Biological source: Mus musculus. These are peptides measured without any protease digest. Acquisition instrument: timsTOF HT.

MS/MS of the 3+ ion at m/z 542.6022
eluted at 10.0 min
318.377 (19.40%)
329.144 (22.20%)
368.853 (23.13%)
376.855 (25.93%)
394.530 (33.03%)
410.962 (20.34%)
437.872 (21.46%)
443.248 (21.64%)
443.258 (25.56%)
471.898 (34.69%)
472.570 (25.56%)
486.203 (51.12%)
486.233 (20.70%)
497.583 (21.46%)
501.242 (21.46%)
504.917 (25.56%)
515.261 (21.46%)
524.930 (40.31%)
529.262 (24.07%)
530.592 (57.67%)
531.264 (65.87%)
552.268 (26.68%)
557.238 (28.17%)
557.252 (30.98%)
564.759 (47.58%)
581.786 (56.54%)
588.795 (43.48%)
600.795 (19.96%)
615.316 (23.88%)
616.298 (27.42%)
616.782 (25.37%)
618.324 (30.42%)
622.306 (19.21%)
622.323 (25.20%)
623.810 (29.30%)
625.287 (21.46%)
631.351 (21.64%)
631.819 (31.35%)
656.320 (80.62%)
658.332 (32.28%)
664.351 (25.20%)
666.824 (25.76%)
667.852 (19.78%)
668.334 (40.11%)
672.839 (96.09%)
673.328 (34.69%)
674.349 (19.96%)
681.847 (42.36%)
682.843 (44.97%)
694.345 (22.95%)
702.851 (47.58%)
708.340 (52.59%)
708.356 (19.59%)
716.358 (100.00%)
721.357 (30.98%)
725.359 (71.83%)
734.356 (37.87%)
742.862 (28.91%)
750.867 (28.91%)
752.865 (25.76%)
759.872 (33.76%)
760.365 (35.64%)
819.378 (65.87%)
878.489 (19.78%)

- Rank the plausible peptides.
  NAYHAVYKQSVTSSA
Probability correct: 0.99
Alternative assignments: -

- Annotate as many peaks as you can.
  - b4, 486.20
- b5, 557.25
- b6, 656.32
- b7, 819.38
- b10++, 581.79
- b12++, 681.85
- b13++, 725.36
- b9-H2O++, 529.26
- b11-H2O++, 622.31
- b12-H2O++, 672.84
- b12-NH3++, 673.33
- b13-H2O++, 716.36
- b14-H2O++, 759.87
- b14-NH3++, 760.37
- internal-KQSV, 443.26

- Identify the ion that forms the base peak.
  It is b13-H2O++ at m/z 716.358: the first 13 residues (NAYHAVYKQSVTS), charge 2+ after loss of water.

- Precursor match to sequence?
  The calculated m/z is 542.6021, so the error is +0.1 ppm.